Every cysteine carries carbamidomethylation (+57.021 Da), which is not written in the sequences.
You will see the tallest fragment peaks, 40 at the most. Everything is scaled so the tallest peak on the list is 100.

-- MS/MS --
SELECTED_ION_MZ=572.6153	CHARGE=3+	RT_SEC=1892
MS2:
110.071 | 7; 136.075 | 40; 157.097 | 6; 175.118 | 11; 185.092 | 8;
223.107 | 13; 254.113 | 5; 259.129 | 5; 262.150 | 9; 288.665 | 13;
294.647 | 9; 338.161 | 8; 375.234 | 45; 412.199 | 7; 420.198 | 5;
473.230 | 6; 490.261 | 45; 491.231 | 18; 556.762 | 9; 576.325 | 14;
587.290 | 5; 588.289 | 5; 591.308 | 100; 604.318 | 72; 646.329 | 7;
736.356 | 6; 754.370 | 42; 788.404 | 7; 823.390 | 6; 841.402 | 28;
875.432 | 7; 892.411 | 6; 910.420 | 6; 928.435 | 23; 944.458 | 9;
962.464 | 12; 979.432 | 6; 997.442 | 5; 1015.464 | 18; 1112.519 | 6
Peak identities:
591.308	y5
604.318	b6
375.234	y3
490.261	y4
754.370	y6
136.075	imm. Y
841.402	y7
928.435	y8
1015.464	y9
491.231	b5
576.325	a6
962.464	b10
175.118	y1
262.150	y2
556.762	y10^2
944.458	b10-H2O
185.092	PS internal
788.404	b8
110.071	imm. H
412.199	y7-H2O^2
875.432	b9
157.097	PS-CO internal
910.420	y8-H2O
1112.519	y10
736.356	y6-H2O
823.390	y7-H2O
420.198	b4
587.290	b6-NH3
Best candidate: GPQHALPSSSYTDLSR (99%)
Modifications: none
Chemical formula: C73H114N22O26
Precursor error: -2.0 ppm
Intensity explained: 87%
Backbone bonds with an ion: 12 of 15
Source protein: Peroxisome proliferator-activated receptor delta (PPARD, Q03181)
Organism: Homo sapiens
Measured neutral mass: 1714.824 Da
Residues the ladder does not order: G1-H4

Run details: The sample was sourced from Homo sapiens. The spectra were recorded with HCD fragmentation.